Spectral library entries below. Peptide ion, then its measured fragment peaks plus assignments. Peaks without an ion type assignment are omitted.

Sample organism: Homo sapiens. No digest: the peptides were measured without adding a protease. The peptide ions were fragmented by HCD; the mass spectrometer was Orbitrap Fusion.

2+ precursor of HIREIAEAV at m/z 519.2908
84.044 ... 26.0 imm(E-H2O)
86.096 ... 90.8 imm(L/I)
102.055 ... 22.4 imm(E)
110.071 ... 99.2 imm(H)
118.086 ... 67.9 y1
189.124 ... 38.9 y2
223.156 ... 32.6 a2
360.711 ... 32.5 b6++
425.233 ... 97.9 b7++
460.752 ... 89.3 b8++
621.384 ... 21.7 a5
649.379 ... 32.2 b5
692.420 ... 30.3 a6
720.416 ... 37.3 b6
787.432 ... 21.0 y7
821.464 ... 37.5 a7
849.458 ... 100.0 b7
900.515 ... 23.2 y8
920.495 ... 38.9 b8
Certainty: very high

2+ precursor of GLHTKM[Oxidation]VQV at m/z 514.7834
84.044 ... 25.7 imm(Q-NH3)
84.080 ... 19.2 imm(K-NH3)
86.096 ... 23.4 imm(L/I)
101.071 ... 13.5 imm(Q)
110.071 ... 100.0 imm(H)
118.086 ... 12.3 y1
143.117 ... 52.3 a2
228.134 ... 47.2 y2-H2O
229.118 ... 33.2 y2-NH3
230.150 ... 10.4 internal TK
239.114 ... 15.8 internal HT
246.145 ... 10.9 y2
290.161 ... 31.2 b3-H2O
308.172 ... 45.9 b3
392.213 ... 10.0 b7++
397.730 ... 13.7 y7-CH4SO++
409.220 ... 22.9 b4
429.729 ... 30.9 y7++
447.729 ... 19.0 b8-NH3++
456.242 ... 41.7 b8++
482.782 ... 24.3 p-CH4SO++
505.776 ... 43.7 p-H2O++
519.303 ... 10.0 b5-H2O
537.317 ... 15.2 b5
620.348 ... 10.7 y5
657.392 ... 12.7 y6-CH4SO
684.351 ... 10.6 b6
721.391 ... 21.8 y6
783.419 ... 21.8 b7
858.449 ... 10.0 y7
Certainty: very high

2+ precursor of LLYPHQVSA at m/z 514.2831
86.096 ... 100.0 imm(L/I)
110.071 ... 15.7 imm(H)
136.076 ... 28.3 imm(Y)
177.087 ... 20.4 y2
199.181 ... 59.7 a2
207.124 ... 4.0 internal PH-CO
227.176 ... 44.7 b2
235.119 ... 28.1 internal PH
266.125 ... 14.6 internal HQ
363.178 ... 13.1 internal PHQ
365.193 ... 5.6 internal HQV
390.239 ... 7.8 b3
398.183 ... 5.0 internal YPH
401.199 ... 10.1 y7++
462.246 ... 7.4 internal PHQV
469.758 ... 7.6 b8++
526.241 ... 6.0 internal YPHQ
541.274 ... 17.6 y5
638.326 ... 34.7 y6
801.388 ... 60.3 y7
851.477 ... 11.1 b7
914.471 ... 4.5 y8
Certainty: very high

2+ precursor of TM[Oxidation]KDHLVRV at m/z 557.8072
84.081 ... 67.3 imm(K-NH3)
86.097 ... 9.2 imm(L/I)
110.072 ... 16.0 imm(H)
185.093 ... 12.3 b2-CH4SO
249.091 ... 12.4 b2
257.162 ... 7.4 y2-NH3
274.188 ... 15.4 y2
312.205 ... 6.9 y5++
366.178 ... 12.2 internal DHL
373.257 ... 15.0 y3
433.766 ... 20.2 y7++
486.342 ... 26.8 y4
499.269 ... 10.2 b8++
525.809 ... 100.0 p-CH4SO++
548.801 ... 11.2 p-H2O++
623.401 ... 74.1 y5
738.428 ... 48.5 y6
866.524 ... 50.4 y7
Certainty: very high

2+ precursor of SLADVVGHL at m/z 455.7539
86.096 ... 29.8 imm(L/I)
110.071 ... 18.7 imm(H)
167.093 ... 5.0 internal GH-CO
173.129 ... 100.0 a2
187.072 ... 2.5 internal AD
195.088 ... 10.8 internal GH
201.124 ... 43.6 b2
251.150 ... 2.4 y2-H2O
269.161 ... 14.7 y2
272.161 ... 6.3 b3
286.140 ... 3.0 internal ADV
294.156 ... 3.5 internal VGH
326.183 ... 15.9 y3
387.188 ... 3.8 b4
425.251 ... 14.1 y4
468.245 ... 2.1 b5-H2O
486.256 ... 2.9 b5
524.319 ... 8.5 y5
639.346 ... 18.0 y6
692.371 ... 2.3 y7-H2O
710.383 ... 68.9 y7
Certainty: very high